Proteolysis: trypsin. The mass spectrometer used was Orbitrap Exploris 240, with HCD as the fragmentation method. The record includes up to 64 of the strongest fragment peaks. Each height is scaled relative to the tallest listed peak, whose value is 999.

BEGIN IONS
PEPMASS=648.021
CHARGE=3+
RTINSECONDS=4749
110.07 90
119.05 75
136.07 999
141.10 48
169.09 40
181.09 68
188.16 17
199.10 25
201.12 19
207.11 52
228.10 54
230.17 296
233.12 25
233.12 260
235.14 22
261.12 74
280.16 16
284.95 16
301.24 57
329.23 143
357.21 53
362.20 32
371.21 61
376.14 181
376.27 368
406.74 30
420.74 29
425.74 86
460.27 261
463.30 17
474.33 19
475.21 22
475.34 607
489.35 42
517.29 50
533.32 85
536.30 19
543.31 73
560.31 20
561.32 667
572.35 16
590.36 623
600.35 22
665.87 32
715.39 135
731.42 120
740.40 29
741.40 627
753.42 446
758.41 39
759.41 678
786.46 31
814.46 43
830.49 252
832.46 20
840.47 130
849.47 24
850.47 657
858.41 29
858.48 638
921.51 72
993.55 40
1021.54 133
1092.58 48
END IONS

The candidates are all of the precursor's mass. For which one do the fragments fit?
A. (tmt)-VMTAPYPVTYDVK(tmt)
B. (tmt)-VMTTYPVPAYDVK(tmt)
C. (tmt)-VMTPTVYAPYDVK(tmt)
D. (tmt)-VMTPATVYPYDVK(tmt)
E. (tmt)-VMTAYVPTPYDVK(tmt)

It's C: (tmt)-VMTPTVYAPYDVK(tmt). For the b and y ions, the match counts are 7 for A, 9 for B, 14 for C, 10 for D and 10 for E.

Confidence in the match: 99%
Ion assignments: 136.07 imm Y, 759.41 b5, 561.32 b3, 850.47 y5, 858.48 b6, 741.40 b5-H2O, 590.36 y3, 475.34 y2, 753.42 y4, 376.27 y1, 230.17 whole tag, 460.27 b2, 233.12 int. PY-CO, 830.49 a6, 376.14 int. PYD, 329.23 b1, 1021.54 b7, 840.47 b6-H2O, 731.42 a5, 425.74 y5 2+, 533.32 a3, 261.12 int. PY, 543.31 b3-H2O, 921.51 y6, 181.09 int. TP-H2O, 301.24 a1, 1092.58 b8, 141.10 int. AP-CO, 993.55 a7, 169.09 int. AP, 199.10 int. TP, 475.21 int. PYDV, 832.46 y5-H2O, 201.12 int. TV, 572.35 y3-H2O